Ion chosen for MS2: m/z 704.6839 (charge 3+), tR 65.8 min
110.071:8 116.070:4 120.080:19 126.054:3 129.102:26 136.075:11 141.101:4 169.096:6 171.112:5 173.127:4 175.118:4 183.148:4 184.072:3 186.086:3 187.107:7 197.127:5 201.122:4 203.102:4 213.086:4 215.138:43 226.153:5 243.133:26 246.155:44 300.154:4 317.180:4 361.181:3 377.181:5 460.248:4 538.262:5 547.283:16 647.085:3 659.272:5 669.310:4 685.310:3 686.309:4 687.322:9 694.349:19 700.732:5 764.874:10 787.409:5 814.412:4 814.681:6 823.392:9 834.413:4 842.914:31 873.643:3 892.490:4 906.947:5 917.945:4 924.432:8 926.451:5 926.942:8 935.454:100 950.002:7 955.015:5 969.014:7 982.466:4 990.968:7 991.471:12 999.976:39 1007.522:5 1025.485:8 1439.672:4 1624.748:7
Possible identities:
#1 IEGQGVFREATTEFSVDAR, confident
Modified residues: none; Precursor error: +0.7 ppm; Explained intensity: 69%; Cleavages seen: 15 of 18; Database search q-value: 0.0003; Protein match: Filamin-A (FLNA, P21333); Protein positions: 1265-1283; Precursor neutral mass: 2111.030 Da; Order not fixed by the main ion series: F7-A10
Assignments: 120.080 = imm. F, 169.096 = int. SV-H2O, 175.118 = y1, 186.086 = int. GQ, 187.107 = int. SV, 203.102 = int. TT, 215.138 = a2, 243.133 = b2, 246.155 = y2, 300.154 = b3, 361.181 = y3, 460.248 = y4, 547.283 = y5, 694.349 = y6, 764.874 = y13^2, 814.412 = y14^2, 823.392 = y7, 842.914 = y15^2, 906.947 = y16^2, 924.432 = y8, 926.451 = y17-H2O^2, 926.942 = y17-NH3^2, 935.454 = y17^2, 990.968 = y18-H2O^2, 991.471 = y18-NH3^2, 999.976 = y18^2, 1025.485 = y9

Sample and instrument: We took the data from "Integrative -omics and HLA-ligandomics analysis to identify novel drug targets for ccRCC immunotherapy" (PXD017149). The sample originates from Homo sapiens. The sample: material: tumor tissue; clinical group: clear cell renal cell carcinoma; extract: HLA class II peptides (Tü39 and L243 immunoprecipitation). Protease treatment was omitted before the peptides were measured. Instrument = LTQ Orbitrap; fragmentation = HCD.